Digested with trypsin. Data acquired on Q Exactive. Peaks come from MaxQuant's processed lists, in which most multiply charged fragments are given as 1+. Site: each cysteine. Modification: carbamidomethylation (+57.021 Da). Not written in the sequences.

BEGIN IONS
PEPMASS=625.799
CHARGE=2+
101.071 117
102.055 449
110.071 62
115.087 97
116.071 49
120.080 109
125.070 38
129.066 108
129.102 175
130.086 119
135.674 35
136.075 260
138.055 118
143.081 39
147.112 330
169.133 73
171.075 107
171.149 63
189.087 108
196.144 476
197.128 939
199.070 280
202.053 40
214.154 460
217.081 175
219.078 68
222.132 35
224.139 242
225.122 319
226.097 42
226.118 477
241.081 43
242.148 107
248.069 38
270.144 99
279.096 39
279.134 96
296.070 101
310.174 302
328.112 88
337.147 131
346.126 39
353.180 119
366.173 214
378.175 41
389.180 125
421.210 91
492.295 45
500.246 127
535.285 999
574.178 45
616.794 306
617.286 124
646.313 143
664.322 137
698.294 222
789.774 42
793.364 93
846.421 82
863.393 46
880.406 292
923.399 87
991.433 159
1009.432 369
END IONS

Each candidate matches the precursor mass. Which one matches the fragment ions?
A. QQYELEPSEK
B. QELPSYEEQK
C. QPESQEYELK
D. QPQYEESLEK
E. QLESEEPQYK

QLESEEPQYK (E).

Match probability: 99%
Interpreted peaks: a1 at 101.071, imm(E) at 102.055, y1-H2O at 129.102, y1-NH3 at 130.086, imm(Y) at 136.075, y1 at 147.112, int ES-CO at 189.087, int ES-H2O at 199.070, a2 at 214.154, int ES at 217.081, b2-H2O at 224.139, b2-NH3 at 225.122, int PQ at 226.118, b2 at 242.148, y2 at 310.174, b3-H2O at 353.180, int PQY at 389.180, y3-NH3 at 421.210, y4 at 535.285, parent-H2O 2+ at 616.794, parent-NH3 2+ at 617.286, y5-H2O at 646.313, y5 at 664.322, b6-H2O at 698.294, y6 at 793.364, y7-NH3 at 863.393, y7 at 880.406, b8-H2O at 923.399, y8-H2O at 991.433, y8 at 1009.432